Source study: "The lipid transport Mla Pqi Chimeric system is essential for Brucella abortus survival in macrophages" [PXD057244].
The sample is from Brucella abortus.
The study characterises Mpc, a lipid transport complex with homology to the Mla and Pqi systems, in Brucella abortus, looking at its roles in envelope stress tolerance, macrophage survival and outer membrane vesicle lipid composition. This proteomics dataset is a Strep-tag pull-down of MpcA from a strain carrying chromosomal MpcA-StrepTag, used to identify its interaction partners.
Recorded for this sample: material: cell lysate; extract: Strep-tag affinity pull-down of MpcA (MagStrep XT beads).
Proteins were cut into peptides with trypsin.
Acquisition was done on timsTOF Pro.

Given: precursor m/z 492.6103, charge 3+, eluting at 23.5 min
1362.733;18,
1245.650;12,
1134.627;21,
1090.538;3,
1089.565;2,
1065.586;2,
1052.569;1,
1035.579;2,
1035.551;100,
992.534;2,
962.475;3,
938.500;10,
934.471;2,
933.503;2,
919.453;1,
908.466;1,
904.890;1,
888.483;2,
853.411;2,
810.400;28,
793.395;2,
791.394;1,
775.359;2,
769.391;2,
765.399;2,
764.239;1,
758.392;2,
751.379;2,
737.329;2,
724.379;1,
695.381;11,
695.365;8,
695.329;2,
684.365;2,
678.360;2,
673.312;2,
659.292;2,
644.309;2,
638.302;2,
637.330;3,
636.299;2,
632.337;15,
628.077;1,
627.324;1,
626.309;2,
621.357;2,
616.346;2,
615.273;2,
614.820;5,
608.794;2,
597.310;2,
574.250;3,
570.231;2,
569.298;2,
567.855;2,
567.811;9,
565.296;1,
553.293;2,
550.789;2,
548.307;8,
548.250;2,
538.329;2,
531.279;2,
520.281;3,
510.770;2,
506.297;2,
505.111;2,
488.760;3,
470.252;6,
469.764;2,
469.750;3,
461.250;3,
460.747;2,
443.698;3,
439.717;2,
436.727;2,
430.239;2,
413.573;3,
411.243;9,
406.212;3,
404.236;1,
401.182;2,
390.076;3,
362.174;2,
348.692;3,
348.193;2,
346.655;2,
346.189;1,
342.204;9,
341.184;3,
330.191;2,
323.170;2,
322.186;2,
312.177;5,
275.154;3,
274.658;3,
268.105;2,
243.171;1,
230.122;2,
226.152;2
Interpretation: LVEVPKDFHVHR, probability 0.99
Molecular formula: C68H106N20O17
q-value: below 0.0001
Residues whose order the peaks leave open: H11-R12
Interpreted peaks: y8 at 1035.551, y6 at 810.400, y9 at 1134.627, y11 at 1362.733, y10^2 at 632.337, y10-H2O at 1245.650, y5 at 695.381, y7 at 938.500, y3 at 411.243, y9^2 at 567.811, b3 at 342.204, y4 at 548.307, y2 at 312.177, y4^2 at 274.658, internal PKD at 341.184, y7^2 at 469.750, y5-NH3 at 678.360, y5^2 at 348.193, y4-NH3 at 531.279, y7-H2O^2 at 460.747, b5 at 538.329, b9 at 1065.586, internal PKDFHV at 724.379